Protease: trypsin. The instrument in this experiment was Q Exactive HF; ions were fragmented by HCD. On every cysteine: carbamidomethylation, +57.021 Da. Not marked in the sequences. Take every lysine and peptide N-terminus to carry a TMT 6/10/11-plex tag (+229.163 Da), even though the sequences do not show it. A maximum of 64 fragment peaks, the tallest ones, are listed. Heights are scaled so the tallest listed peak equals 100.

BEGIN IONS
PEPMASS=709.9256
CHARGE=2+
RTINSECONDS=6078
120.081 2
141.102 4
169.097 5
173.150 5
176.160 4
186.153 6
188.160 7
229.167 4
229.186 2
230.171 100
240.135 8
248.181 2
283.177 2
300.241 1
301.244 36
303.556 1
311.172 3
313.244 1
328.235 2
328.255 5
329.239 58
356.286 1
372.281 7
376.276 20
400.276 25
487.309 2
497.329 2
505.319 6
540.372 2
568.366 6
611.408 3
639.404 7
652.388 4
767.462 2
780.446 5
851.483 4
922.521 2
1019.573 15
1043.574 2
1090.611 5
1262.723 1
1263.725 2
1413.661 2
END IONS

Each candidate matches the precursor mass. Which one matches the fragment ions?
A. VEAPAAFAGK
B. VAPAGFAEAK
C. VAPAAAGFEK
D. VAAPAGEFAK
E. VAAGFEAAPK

Answer: C

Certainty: confident
Matched peaks: {"Imm-F": 120.081, "int. AP-CO": 141.102, "int. AP": 169.097, "intact tag": 230.171, "int. APA": 240.135, "a1": 301.244, "int. APAA": 311.172, "b1": 329.239, "a2": 372.281, "y1": 376.276, "b2": 400.276, "y2-H2O": 487.309, "b3": 497.329, "y2": 505.319, "a4": 540.372, "b4": 568.366, "a5": 611.408, "b5": 639.404, "y3": 652.388, "b7": 767.462, "y5": 780.446, "y6": 851.483, "y7": 922.521, "y8": 1019.573, "b9": 1043.574, "y9": 1090.611}